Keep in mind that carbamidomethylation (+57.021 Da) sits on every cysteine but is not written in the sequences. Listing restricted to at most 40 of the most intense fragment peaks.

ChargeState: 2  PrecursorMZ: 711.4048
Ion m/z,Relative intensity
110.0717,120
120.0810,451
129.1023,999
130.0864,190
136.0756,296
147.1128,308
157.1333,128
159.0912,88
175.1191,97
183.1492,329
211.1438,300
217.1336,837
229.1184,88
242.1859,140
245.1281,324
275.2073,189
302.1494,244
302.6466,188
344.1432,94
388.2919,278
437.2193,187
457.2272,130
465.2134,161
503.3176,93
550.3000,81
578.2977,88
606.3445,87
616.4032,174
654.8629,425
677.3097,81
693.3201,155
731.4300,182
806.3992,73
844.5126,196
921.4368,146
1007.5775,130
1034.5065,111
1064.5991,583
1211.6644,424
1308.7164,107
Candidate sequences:
#1 IPFGYLDLDLKK (confident, 99%)
Intensity explained: 86% | Bonds covered: 11 of 11 | Protein: thioredoxin-disulfide reductase (NADPH) (EmuJ_000222300, A0A087W1F1) | Position in protein: 9-20 | Protein's organism: Echinococcus multilocularis | Order not shown by the fragments: none
Annotation: 120.0810 imm F | 129.1023 y1-H2O | 130.0864 y1-NH3 | 136.0756 imm Y | 147.1128 y1 | 183.1492 a2 | 211.1438 b2 | 217.1336 PF-CO internal | 229.1184 LD internal | 242.1859 LK internal | 245.1281 PF internal | 275.2073 y2 | 302.1494 PFG internal | 344.1432 DLD internal | 388.2919 y3 | 457.2272 LDLD internal | 465.2134 PFGY internal | 503.3176 y4 | 550.3000 a5 | 578.2977 b5 | 616.4032 y5 | 654.8629 y11++ | 693.3201 PFGYLD internal | 731.4300 y6 | 844.5126 y7 | 1007.5775 y8 | 1064.5991 y9 | 1211.6644 y10 | 1308.7164 y11

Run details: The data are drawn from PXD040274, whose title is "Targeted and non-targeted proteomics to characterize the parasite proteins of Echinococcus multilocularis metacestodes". This one is from Echinococcus multilocularis. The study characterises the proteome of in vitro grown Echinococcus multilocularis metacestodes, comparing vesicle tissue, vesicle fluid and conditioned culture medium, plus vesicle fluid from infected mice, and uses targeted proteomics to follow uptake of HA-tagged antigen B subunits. Sample conditions: material: metacestode vesicle tissue; method: nanoLC C18, Q Exactive, data-dependent label-free. The sample was digested using trypsin. Fragmentation by HCD.